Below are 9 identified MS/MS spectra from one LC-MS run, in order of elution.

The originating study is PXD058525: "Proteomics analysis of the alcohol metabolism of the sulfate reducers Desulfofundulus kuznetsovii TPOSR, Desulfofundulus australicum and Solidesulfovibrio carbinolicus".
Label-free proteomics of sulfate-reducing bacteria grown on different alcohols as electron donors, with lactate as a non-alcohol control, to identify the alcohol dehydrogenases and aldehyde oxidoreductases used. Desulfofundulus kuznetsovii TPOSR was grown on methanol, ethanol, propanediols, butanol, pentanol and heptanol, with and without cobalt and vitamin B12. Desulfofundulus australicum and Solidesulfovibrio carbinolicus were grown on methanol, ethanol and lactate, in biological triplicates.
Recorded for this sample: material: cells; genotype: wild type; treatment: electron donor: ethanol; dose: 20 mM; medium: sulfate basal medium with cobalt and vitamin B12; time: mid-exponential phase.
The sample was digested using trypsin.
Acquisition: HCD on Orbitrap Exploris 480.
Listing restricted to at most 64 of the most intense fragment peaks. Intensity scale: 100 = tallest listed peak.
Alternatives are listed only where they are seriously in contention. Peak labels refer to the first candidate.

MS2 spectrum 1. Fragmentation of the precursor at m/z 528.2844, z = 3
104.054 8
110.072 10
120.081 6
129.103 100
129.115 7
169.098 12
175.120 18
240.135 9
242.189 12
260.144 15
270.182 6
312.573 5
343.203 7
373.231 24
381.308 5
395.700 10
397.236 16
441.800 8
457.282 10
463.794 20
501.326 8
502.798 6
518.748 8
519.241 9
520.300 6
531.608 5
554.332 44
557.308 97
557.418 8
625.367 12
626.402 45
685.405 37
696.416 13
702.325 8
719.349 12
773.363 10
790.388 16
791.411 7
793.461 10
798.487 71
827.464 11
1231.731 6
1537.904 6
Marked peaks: 110.072 immonium H | 129.103 y1-H2O+ | 240.135 internal APA | 343.203 y4-NH3+ | 395.700 b7++ | 397.236 y9++ | 457.282 y5+ | 554.332 y6+ | 625.367 y7+ | 696.416 y8+ | 702.325 b6-NH3+ | 719.349 b6+ | 773.363 b7-NH3+ | 790.388 b7+ | 793.461 y9+
Rank 1: QLHPENAPAAPPAAAK
How sure: 90%
Error: +3.2 ppm; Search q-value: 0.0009; Measured neutral mass: 1581.831 Da

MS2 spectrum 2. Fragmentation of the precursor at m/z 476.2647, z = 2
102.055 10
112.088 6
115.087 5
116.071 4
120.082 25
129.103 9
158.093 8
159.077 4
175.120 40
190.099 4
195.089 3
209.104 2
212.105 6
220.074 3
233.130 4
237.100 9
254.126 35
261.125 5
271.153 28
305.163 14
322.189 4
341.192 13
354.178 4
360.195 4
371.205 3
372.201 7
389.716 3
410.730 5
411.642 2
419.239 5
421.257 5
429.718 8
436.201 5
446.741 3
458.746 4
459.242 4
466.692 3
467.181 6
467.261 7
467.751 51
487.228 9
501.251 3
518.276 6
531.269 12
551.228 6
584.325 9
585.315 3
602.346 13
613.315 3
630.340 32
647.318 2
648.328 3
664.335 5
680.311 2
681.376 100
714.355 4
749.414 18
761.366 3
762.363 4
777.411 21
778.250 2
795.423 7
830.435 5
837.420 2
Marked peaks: 112.088 immonium R-NH3 | 120.082 immonium F | 158.093 y1-NH3+ | 175.120 y1+ | 233.130 internal PY-CO | 254.126 b2-NH3+ | 261.125 internal PY | 271.153 b2+ | 305.163 y2-NH3+ | 322.189 y2+ | 341.192 y5++ | 360.195 internal PYV | 410.730 y6-NH3++ | 419.239 y6++ | 421.257 y3+ | 467.261 precursor-H2O++ | 467.751 precursor-NH3++ | 531.269 b4+ | 584.325 y4+ | 602.346 a5+ | 613.315 b5-NH3+ | 630.340 b5+ | 681.376 y5+ | 749.414 a6+ | 777.411 b6+
Rank 1: NRPYVFR
How sure: 99%
Error: +6.5 ppm; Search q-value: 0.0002; Measured neutral mass: 950.515 Da
Probable co-eluting peptide: KAGNFENLDNM[Oxidation]R (3+), giving 371.205 b4+ | 436.201 y3+ | 518.276 b5+ | 551.228 y4+ | 647.318 b6+ | 761.366 b7+

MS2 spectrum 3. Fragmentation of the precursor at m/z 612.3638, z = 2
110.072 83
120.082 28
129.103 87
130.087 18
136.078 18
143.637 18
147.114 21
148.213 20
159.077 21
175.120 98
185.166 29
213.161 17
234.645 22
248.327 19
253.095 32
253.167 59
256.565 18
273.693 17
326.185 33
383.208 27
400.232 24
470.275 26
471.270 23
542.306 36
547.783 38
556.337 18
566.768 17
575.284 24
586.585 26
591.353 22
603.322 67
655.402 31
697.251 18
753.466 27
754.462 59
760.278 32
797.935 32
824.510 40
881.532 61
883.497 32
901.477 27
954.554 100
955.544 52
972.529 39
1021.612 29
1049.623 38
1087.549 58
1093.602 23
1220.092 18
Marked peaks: 175.120 y1+ | 185.166 internal VL-CO | 213.161 internal VL | 253.167 b2-NH3+ | 326.185 y3-NH3+ | 383.208 y4-NH3+ | 400.232 y4+ | 470.275 b4+ | 471.270 y5+ | 542.306 y6+ | 655.402 y7+ | 753.466 b7+ | 754.462 y8+ | 824.510 b8+ | 881.532 b9+ | 883.497 y9+ | 954.554 y10+ | 1049.623 b11+ | 1093.602 y11-NH3+
Rank 1: LRAEVLAAGPAR
How sure: 90%
Error: -1.3 ppm; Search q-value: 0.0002; Measured neutral mass: 1222.713 Da

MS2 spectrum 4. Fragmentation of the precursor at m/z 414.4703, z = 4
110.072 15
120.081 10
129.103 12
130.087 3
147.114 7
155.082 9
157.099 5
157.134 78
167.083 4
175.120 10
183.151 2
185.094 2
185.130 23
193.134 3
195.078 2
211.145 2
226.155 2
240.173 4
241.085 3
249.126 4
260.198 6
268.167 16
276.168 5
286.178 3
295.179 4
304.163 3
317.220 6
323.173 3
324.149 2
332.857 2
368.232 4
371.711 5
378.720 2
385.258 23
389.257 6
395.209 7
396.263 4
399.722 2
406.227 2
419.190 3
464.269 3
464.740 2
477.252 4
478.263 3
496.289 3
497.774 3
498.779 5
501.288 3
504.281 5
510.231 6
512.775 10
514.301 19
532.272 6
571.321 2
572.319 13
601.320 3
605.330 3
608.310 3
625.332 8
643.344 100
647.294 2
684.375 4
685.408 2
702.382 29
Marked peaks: 110.072 immonium H | 129.103 y1-H2O+ | 130.087 y1-NH3+ | 147.114 y1+ | 324.149 b6++ | 395.209 b4+ | 399.722 y8++ | 464.740 b9++ | 477.252 y5+ | 510.231 b5+ | 647.294 b6+
Rank 1: HLGSDHLPAHIGAMAK
How sure: 90%
Error: +6.7 ppm; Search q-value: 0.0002; Measured neutral mass: 1653.852 Da

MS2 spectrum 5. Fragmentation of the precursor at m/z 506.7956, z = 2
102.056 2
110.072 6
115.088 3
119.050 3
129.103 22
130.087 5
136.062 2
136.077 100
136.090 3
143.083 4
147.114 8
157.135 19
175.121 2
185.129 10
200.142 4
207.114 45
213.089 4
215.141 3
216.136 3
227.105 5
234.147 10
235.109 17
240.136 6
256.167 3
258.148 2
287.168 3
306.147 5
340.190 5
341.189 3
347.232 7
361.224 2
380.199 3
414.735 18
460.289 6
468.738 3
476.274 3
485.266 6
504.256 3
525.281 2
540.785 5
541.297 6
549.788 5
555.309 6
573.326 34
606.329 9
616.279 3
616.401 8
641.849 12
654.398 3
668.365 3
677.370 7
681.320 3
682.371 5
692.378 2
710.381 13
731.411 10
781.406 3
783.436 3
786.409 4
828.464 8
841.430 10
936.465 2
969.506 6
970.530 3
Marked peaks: 157.135 a2+ | 175.121 y1+ | 185.129 b2+ | 361.224 y3+ | 414.735 y8++ | 460.289 y4+ | 731.411 y7+ | 828.464 y8+
Rank 1: LAPDGVVVSR
How sure: 90%
Error: +5.3 ppm; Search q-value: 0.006; Measured neutral mass: 1011.577 Da
Probable co-eluting peptide: YAALEKMHPELSK (3+), giving 147.114 y1+ | 234.147 y2+ | 235.109 b2+ | 306.147 b3+ | 347.232 y3+ | 476.274 y4+ | 573.326 y5+ | 841.430 y7+

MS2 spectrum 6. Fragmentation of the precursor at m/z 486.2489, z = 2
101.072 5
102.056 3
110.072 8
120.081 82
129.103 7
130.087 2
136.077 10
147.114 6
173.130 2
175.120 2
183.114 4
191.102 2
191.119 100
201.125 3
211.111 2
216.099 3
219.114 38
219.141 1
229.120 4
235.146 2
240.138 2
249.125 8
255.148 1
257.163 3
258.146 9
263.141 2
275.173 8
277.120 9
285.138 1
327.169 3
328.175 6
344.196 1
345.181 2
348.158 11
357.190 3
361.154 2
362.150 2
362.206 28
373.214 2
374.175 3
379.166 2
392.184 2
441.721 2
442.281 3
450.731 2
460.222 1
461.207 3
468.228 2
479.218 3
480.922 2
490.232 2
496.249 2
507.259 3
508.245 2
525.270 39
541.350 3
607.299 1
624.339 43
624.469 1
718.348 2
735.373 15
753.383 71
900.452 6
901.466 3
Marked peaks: 101.072 immonium Q | 102.056 immonium E | 120.081 immonium F | 129.103 y1-H2O+ | 130.087 y1-NH3+ | 136.077 immonium Y | 147.114 y1+ | 191.119 a2+ | 201.125 internal EV-CO | 211.111 internal EV-H2O | 216.099 internal SQ | 219.114 b2+ | 229.120 internal EV | 249.125 internal FE-CO | 257.163 y2-H2O+ | 258.146 y2-NH3+ | 263.141 y4++ | 275.173 y2+ | 277.120 internal FE | 344.196 y3-H2O+ | 345.181 y3-NH3+ | 348.158 b3+ | 361.154 internal YSQ-H2O | 362.206 y3+ | 374.175 internal EVY-H2O | 379.166 internal YSQ | 392.184 internal EVY | 441.721 y7-H2O++ | 450.731 y7++ | 479.218 internal EVYS | 507.259 y4-H2O+ | 508.245 y4-NH3+ | 525.270 y4+ | 624.339 y5+ | 735.373 y6-H2O+ | 753.383 y6+ | 900.452 y7+
Rank 1: AFEVYSQK
How sure: 99%
Error: +7.5 ppm; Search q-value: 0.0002; Measured neutral mass: 970.483 Da

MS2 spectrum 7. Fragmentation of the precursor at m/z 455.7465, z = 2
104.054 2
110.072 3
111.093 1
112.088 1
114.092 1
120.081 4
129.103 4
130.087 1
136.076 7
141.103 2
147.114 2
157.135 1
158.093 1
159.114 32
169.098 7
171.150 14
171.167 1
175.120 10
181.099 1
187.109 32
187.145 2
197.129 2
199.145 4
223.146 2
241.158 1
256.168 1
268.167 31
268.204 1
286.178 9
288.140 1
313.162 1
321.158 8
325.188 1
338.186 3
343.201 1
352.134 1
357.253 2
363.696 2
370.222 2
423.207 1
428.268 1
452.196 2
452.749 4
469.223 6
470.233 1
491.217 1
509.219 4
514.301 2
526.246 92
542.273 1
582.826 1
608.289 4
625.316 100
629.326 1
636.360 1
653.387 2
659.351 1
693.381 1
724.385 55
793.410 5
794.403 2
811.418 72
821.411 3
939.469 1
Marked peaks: 104.054 immonium M | 112.088 immonium R-NH3 | 136.076 immonium Y | 158.093 y1-NH3+ | 159.114 a2+ | 169.098 b2-H2O+ | 171.150 internal VV-CO | 175.120 y1+ | 187.109 b2+ | 199.145 internal VV | 256.168 internal VVG | 268.167 b3-H2O+ | 286.178 b3+ | 288.140 internal VGM | 313.162 y5++ | 321.158 y2-NH3+ | 338.186 y2+ | 343.201 internal SVVG | 352.134 internal GMY | 452.196 y3-NH3+ | 469.223 y3+ | 509.219 y4-NH3+ | 526.246 y4+ | 608.289 y5-NH3+ | 625.316 y5+ | 724.385 y6+ | 793.410 y7-H2O+ | 811.418 y7+
Rank 1: VSVVGMYR
How sure: 99%
Error: +4.6 ppm; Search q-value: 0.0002; Measured neutral mass: 909.478 Da

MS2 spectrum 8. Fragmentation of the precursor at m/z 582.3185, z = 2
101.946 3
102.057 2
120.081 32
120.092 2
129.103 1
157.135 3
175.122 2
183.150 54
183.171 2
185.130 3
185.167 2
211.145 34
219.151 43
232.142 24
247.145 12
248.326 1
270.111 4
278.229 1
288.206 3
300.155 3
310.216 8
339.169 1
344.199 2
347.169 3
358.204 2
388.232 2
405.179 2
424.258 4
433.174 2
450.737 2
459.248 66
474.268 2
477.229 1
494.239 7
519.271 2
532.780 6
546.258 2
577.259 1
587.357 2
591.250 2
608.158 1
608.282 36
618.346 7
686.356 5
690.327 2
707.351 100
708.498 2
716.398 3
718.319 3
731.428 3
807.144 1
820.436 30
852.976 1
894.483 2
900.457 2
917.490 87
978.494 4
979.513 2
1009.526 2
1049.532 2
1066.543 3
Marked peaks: 120.081 immonium F | 175.122 y1+ | 183.150 internal PI-CO | 211.145 internal PI | 219.151 a2+ | 232.142 y2+ | 247.145 b2+ | 310.216 internal PIV | 344.199 b3+ | 347.169 y3+ | 424.258 internal PIVN | 450.737 y8-NH3++ | 459.248 y8++ | 494.239 y4+ | 532.780 y9++ | 591.250 y5-NH3+ | 608.282 y5+ | 686.356 internal PIVNFD | 690.327 y6-NH3+ | 707.351 y6+ | 820.436 y7+ | 900.457 y8-NH3+ | 917.490 y8+
Rank 1: VFPIVNFDGR
How sure: 99%
Error: +7.7 ppm; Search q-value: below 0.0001; Measured neutral mass: 1162.622 Da

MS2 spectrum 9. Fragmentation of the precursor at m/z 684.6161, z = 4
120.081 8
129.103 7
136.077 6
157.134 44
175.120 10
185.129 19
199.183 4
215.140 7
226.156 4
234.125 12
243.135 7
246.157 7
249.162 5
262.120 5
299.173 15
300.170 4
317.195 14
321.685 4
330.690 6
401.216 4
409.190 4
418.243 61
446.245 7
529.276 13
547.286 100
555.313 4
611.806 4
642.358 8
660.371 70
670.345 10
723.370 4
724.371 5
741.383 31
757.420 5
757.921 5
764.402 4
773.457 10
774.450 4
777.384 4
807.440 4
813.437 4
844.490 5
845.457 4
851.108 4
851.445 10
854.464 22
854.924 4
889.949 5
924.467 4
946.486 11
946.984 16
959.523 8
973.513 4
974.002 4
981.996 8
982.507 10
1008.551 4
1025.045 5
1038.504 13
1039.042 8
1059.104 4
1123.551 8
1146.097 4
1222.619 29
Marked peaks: 120.081 immonium F | 157.134 a2+ | 175.120 y1+ | 185.129 b2+ | 215.140 internal TL | 226.156 internal PK | 234.125 internal NF-CO | 243.135 internal LE | 246.157 y2+ | 262.120 internal NF | 299.173 b3+ | 300.170 y3-NH3+ | 317.195 y3+ | 321.685 y6-H2O++ | 330.690 y6++ | 401.216 y4-NH3+ | 409.190 internal NFF | 418.243 y4+ | 446.245 b4+ | 529.276 y5-H2O+ | 547.286 y5+ | 555.313 internal PKDTL | 611.806 b11++ | 642.358 y6-H2O+ | 660.371 y6+ | 670.345 internal PKDTLD | 757.420 y14++ | 757.921 y14++ 13C | 773.457 y7+ | 844.490 y8+ | 851.108 y23+++ | 851.445 y23+++ 13C | 946.486 b17++ | 946.984 b17++ 13C | 959.523 y9+ | 981.996 b18++ | 1123.551 b10+ | 1222.619 b11+
Rank 1: AINFFDTKADVPKDTLDALLETAAR
How sure: 99%
Error: +6.4 ppm; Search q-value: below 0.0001; Measured neutral mass: 2734.435 Da